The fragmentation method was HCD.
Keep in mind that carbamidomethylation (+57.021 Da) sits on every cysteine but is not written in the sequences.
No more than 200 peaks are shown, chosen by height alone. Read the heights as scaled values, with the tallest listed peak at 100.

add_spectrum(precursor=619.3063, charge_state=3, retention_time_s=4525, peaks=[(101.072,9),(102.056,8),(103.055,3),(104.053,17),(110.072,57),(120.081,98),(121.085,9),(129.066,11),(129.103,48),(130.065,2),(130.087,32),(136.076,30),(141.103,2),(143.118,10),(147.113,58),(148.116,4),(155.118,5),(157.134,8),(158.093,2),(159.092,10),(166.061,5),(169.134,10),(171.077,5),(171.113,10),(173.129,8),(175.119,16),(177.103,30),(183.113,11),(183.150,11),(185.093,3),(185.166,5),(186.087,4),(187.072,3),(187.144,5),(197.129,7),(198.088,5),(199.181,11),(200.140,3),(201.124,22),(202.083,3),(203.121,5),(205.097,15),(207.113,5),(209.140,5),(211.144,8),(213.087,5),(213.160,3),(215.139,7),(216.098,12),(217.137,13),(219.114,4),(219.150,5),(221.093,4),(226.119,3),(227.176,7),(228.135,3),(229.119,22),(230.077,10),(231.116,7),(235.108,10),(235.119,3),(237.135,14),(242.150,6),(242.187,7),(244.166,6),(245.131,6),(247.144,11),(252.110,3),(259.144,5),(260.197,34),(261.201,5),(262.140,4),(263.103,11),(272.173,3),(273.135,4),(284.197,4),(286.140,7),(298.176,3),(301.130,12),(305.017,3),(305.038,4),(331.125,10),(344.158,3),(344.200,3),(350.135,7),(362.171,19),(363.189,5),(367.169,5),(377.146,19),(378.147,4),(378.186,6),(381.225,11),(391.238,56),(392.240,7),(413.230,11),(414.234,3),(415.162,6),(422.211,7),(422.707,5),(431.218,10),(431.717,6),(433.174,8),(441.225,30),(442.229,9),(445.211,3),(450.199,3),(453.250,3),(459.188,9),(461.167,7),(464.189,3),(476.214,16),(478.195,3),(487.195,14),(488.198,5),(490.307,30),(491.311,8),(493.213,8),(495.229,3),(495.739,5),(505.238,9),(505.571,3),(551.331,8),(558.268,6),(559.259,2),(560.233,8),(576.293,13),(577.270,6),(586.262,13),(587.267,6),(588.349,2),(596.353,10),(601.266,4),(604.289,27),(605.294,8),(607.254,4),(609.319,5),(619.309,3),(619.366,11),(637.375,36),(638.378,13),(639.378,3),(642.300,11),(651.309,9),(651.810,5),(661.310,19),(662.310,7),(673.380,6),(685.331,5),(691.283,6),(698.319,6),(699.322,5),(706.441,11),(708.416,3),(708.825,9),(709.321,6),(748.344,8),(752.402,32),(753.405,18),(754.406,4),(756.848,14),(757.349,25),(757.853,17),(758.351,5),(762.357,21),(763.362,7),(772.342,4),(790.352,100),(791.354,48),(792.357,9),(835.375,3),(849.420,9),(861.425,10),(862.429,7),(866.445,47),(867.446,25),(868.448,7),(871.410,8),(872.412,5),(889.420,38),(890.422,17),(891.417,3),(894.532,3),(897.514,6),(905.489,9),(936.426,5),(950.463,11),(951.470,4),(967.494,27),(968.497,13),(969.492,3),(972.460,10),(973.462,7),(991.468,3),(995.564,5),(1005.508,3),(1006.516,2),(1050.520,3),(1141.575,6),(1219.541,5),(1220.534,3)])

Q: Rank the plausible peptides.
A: GFVHYGEVTNDFVMLK, probability 99%

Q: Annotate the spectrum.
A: y1 at 147.113; y2 at 260.197; y3 at 391.238; y4 at 490.307; y5 at 637.375; y6 at 752.402; y7 at 866.445; y8 at 967.494; b2 at 205.097; b4 at 441.225; b5 at 604.289; b6 at 661.310; b7 at 790.352; b8 at 889.420; b8(2+) at 445.211; b9(2+) at 495.739; b11 at 1219.541; y1-H2O at 129.103; y1-NH3 at 130.087; y2-H2O at 242.187; y7-NH3 at 849.420; y8-NH3 at 950.463; b7-H2O at 772.342; b8-H2O at 871.410; b9-H2O at 972.460; b11-H2O(2+) at 601.266; a2 at 177.103; a4 at 413.230; a5 at 576.293; a7 at 762.357; a8 at 861.425; p(3+) at 619.309; VT-CO internal at 173.129; VT-H2O internal at 183.113; GE internal at 187.072; TN-H2O internal at 198.088; VT internal at 201.124; ND-CO internal at 202.083; VM-CO internal at 203.121; VH-CO internal at 209.140; TN internal at 216.098; ML-CO internal at 217.137; FV-CO internal at 219.150; YG internal at 221.093; EV internal at 229.119; ND internal at 230.077; VM internal at 231.116; DF-CO internal at 235.108; VH internal at 237.135; ML internal at 245.131; FV internal at 247.144; DF internal at 263.103; HY-CO internal at 273.135; GEV internal at 286.140; HY internal at 301.130; TND internal at 331.125; VML internal at 344.200; YGE internal at 350.135; DFV internal at 362.171; NDF internal at 377.146; FVM internal at 378.186; NDFV internal at 476.214; TNDF internal at 478.195; HYGE internal at 487.195; DFVM internal at 493.213; immonium E at 102.056; immonium M at 104.053; immonium H at 110.072; immonium F at 120.081; immonium Y at 136.076; immonium F M+1 at 121.085; y1 M+1 at 148.116; y2 M+1 at 261.201; NDF internal M+1 at 378.147; y3 M+1 at 392.240; a4 M+1 at 414.234; b4 M+1 at 442.229; HYGE internal M+1 at 488.198; y4 M+1 at 491.311; b5 M+1 at 605.294; y5 M+1 at 638.378; y5 M+2 at 639.378; b6 M+1 at 662.310; y6 M+1 at 753.405; y6 M+2 at 754.406; a7 M+1 at 763.362; b7 M+1 at 791.354; b7 M+2 at 792.357; a8 M+1 at 862.429; y7 M+1 at 867.446; y7 M+2 at 868.448; b8-H2O M+1 at 872.412; b8 M+1 at 890.422; y8-NH3 M+1 at 951.470; y8 M+1 at 968.497; y8 M+2 at 969.492; b9-H2O M+1 at 973.462

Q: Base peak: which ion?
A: The signal at m/z 790.352 corresponds to b7, namely the first 7 residues (GFVHYGE), charge 1+.

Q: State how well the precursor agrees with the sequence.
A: The m/z calculates to 619.3064, so the error is -0.2 ppm.

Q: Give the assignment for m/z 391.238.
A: Ion: y3. m/z: 391.238. Corresponds to the last 3 residues (MLK), charge 1+.